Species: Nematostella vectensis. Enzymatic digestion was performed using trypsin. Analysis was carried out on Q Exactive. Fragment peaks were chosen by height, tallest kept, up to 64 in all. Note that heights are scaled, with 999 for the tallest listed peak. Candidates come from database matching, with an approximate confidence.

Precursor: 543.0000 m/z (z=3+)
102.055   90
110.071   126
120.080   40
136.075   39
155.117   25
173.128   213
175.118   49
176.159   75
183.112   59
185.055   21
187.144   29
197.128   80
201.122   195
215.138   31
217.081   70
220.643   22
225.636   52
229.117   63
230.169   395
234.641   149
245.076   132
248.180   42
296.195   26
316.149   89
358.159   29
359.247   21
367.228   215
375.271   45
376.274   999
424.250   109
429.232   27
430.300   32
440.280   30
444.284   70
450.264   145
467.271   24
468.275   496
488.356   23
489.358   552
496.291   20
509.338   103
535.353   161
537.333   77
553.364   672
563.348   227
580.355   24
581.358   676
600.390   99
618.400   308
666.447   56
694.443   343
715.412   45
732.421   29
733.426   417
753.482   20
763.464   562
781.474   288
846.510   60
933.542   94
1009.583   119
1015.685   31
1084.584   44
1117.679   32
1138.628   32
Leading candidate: [TMT6plex]-HTLLSLDEIK[TMT6plex]
Estimated confidence: possible, 50%
Close rivals: [TMT6plex]-HTILSLDEIK[TMT6plex] (possible, 50%)
Leucine and isoleucine cannot be told apart here.
Precursor neutral mass: 1625.978 Da
Matched peaks (top candidate): [(376.27, "y1"), (581.36, "b3"), (553.36, "a3"), (763.46, "b5-18"), (489.36, "y2"), (468.28, "b2"), (733.43, "y4"), (230.17, "tag ion"), (694.44, "b4"), (618.40, "y3"), (781.47, "b5"), (563.35, "b3-18"), (367.23, "b1"), (173.13, "internal LS-28"), (201.12, "internal LS"), (234.64, "b2^2"), (450.26, "b2-18"), (245.08, "internal DE"), (110.07, "Imm-H"), (1009.58, "b7"), (600.39, "y3-18"), (933.54, "y6"), (102.06, "Imm-E"), (316.15, "internal SLD"), (197.13, "internal TL-18"), (217.08, "internal DE-28"), (229.12, "internal LD"), (846.51, "y5"), (183.11, "internal LS-18"), (666.45, "a4"), (225.64, "b2-18^2"), (715.41, "y4-18"), (1138.63, "b8"), (215.14, "internal TL"), (440.28, "a2"), (358.16, "internal LDE"), (187.14, "internal TL-28"), (429.23, "internal LSLD"), (467.27, "y6^2"), (580.36, "y8^2"), (359.25, "y1-17"), (753.48, "a5"), (496.29, "b7-18^2")]